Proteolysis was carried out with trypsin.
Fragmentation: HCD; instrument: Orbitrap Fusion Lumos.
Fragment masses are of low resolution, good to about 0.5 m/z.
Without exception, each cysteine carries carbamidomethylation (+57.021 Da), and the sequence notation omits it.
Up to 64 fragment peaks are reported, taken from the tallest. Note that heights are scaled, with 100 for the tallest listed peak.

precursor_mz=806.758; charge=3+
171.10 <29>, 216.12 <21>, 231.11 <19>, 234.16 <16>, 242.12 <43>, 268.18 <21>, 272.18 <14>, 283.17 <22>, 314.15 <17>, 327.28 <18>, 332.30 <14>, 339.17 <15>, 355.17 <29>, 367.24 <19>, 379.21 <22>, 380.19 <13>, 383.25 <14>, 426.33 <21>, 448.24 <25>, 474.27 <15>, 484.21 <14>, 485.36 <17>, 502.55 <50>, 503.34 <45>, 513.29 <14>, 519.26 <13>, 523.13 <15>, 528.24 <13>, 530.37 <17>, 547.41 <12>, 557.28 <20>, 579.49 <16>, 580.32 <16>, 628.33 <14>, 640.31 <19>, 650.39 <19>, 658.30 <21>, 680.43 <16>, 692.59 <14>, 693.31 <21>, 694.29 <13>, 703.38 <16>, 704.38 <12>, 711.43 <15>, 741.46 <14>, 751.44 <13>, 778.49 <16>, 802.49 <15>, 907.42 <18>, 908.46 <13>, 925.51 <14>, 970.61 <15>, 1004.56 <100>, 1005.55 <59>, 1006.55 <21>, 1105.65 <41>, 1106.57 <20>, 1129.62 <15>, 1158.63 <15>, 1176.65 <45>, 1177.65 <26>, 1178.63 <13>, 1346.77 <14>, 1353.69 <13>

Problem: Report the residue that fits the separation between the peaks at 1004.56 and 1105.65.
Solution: The observed gap, 101.09, agrees with the residue mass of threonine (T), 101.05.

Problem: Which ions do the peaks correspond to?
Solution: {"1004.56": "y9+", "1005.55": "y9+ isotope", "502.55": "b5+ or y9++", "1176.65": "y11+", "1105.65": "y10+", "171.10": "b2+", "1177.65": "y11+ isotope", "448.24": "y4+", "1106.57": "y10+ isotope", "650.39": "y6+", "907.42": "y8+", "778.49": "y7+", "680.43": "b7-H2O+", "234.16": "y2+", "579.49": "y5+", "1129.62": "b12+", "474.27": "a5+", "1158.63": "y11-H2O+", "925.51": "b10+", "383.25": "b4-H2O+", "741.46": "a8+", "1346.77": "y13+", "272.18": "b3+", "484.21": "b5-H2O+", "751.44": "b8-H2O+", "908.46": "y8+ isotope"}

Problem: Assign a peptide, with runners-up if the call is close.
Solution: AVTETPVAVGFGIATPEQAMTISK
Estimated confidence: 99%